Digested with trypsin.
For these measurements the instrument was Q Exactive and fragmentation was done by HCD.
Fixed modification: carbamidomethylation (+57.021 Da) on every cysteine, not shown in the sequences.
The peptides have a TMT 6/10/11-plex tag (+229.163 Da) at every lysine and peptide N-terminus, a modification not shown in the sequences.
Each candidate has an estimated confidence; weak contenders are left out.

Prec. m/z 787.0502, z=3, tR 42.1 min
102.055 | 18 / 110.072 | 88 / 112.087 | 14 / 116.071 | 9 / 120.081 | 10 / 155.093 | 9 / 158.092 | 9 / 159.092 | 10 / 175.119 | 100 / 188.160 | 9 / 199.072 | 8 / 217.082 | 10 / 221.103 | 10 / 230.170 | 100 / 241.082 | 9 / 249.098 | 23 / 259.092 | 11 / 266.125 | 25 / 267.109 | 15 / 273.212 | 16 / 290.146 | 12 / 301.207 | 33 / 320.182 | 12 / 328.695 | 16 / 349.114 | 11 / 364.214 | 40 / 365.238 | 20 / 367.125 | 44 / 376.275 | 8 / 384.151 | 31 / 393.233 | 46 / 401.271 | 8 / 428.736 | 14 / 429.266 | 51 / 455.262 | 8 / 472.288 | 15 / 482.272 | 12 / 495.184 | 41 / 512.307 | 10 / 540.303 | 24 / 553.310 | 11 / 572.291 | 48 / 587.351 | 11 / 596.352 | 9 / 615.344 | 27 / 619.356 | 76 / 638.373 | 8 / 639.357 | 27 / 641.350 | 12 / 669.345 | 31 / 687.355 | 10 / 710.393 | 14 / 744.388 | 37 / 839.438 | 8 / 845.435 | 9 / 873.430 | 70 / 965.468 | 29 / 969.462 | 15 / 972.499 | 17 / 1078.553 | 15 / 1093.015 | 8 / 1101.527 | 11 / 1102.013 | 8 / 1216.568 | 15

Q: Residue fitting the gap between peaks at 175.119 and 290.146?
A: Taking the difference yields 115.027, in agreement with aspartate (D), residue mass 115.027.

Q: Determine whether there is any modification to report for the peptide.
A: None.

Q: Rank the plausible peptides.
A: AQWEEVEDASEEAPLRDR (0.99)

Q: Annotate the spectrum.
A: immonium E (102.055); immonium R-NH3 (112.087); y1-NH3 (158.092); immonium W (159.092); y1 (175.119); int SE-H2O (199.072); int SE (217.082); whole tag (230.170); int EE-H2O (241.082); int EE (259.092); a1 (273.212); y2 (290.146); b1 (301.207); y5-NH3++ (320.182); y5++ (328.695); y6++ (364.214); a2 (401.271); y7++ (428.736); b2 (429.266); int PLRD (482.272); y10++ (572.291); a3 (587.351); b3 (615.344); y5-H2O (638.373); y5-NH3 (639.357); y6-NH3 (710.393); b4 (744.388); y7-NH3 (839.438); a5 (845.435); b5 (873.430); b6 (972.499); b17++ (1093.015); b8 (1216.568)

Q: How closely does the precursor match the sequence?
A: Since the calculated m/z is 787.0503, the error works out to -0.1 ppm.

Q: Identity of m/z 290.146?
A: For m/z 290.146, the assignment is y2: the last 2 residues (DR), charge 1+.

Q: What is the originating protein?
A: Isoform 2 of Sarcalumenin (Srl, Q7TQ48-1), residues 455 to 472.